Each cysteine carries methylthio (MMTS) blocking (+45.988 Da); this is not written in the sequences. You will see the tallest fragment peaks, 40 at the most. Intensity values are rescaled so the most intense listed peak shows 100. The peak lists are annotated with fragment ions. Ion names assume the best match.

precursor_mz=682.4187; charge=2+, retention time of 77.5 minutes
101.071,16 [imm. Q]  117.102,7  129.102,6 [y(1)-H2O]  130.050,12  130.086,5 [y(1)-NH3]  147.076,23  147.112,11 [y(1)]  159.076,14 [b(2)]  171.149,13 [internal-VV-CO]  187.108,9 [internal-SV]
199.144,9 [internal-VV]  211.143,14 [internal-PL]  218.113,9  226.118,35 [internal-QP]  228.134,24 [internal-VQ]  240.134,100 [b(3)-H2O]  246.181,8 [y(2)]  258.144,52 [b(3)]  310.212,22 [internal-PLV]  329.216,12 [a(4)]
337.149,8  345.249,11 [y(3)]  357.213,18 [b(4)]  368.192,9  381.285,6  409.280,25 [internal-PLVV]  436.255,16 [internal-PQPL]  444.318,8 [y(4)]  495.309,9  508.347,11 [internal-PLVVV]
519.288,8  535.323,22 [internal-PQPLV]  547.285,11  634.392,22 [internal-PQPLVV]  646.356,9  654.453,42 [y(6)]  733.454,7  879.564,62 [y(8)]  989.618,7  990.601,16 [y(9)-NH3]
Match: ASVVQPQPLVVVK - 0.99
Modifications: none
Chemical formula: C63H110N16O17
Error: -0.5 ppm
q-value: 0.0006
Precursor neutral mass: 1362.823 Da
Peptide ends: one end was not made by the enzyme

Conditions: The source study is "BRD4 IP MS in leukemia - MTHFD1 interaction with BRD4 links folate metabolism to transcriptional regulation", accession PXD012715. The sample derives from Homo sapiens. Sample conditions: material: nuclear extract of leukemia cells; extract: BRD4 immunopurification, on-bead digest. The proteins had been digested by trypsin. MS/MS on Q Exactive, fragmentation by HCD.